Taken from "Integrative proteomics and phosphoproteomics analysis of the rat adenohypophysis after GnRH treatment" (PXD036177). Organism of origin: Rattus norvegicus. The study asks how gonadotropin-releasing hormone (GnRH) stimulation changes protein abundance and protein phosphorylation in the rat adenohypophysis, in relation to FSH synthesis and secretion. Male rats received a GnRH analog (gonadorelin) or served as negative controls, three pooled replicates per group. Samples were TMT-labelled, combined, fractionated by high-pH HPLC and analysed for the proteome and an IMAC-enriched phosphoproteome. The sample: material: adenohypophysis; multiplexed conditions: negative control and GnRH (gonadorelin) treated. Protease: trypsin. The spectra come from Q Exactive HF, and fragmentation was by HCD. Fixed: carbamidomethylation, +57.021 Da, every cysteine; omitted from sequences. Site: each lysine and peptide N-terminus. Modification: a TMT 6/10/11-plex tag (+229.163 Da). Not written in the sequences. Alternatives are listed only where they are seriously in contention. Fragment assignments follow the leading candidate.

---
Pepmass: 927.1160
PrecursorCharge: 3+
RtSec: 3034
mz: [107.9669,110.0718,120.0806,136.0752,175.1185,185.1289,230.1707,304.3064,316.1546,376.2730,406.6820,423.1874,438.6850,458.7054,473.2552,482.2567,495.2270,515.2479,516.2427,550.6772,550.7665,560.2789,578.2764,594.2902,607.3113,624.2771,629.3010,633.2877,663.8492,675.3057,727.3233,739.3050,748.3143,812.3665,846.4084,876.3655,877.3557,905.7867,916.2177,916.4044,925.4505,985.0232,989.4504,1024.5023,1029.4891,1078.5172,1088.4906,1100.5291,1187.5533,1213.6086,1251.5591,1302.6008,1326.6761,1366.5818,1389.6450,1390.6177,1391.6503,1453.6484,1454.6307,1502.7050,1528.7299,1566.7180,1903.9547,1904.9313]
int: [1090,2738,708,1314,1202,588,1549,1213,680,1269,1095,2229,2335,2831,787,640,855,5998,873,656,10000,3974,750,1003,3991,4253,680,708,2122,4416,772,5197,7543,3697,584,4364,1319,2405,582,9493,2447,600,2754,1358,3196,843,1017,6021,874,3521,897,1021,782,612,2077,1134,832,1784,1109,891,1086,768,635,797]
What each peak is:
916.4044  b6
748.3143  b4
1100.5291  b8
739.3050  y6
675.3057  y6-CH4SO
876.3655  y7
624.2771  y5
560.2789  y5-CH4SO
812.3665  y7-CH4SO
1213.6086  b9
1029.4891  b7
989.4504  y8
110.0718  imm H
925.4505  y8-CH4SO
438.6850  y7²⁺
1389.6450  y12-CH4SO
1453.6484  y12
230.1707  whole tag
136.0752  imm Y
175.1185  y1
1528.7299  b12
1302.6008  y11-CH4SO
1251.5591  y10
495.2270  y8²⁺
1078.5172  b17²⁺
473.2552  b2
1326.6761  b10
727.3233  y12²⁺
1566.7180  y13
633.2877  b3
1903.9547  b15
185.1289  internal AL
Peptide candidates:
1. NECDPALALLSDYVLHN(deam)SNTM(ox)R: 0.98
Calculated monoisotopic mass: 2778.3156 Da | Intensity explained: 62% | Backbone bonds with an ion: 14 of 21 | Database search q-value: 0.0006 | Protein: 26S proteasome non-ATPase regulatory subunit 2 (Psmd2, Q4FZT9) | Position in protein: 457-478 | Species: Rattus norvegicus | Precursor neutral mass: 2778.326 Da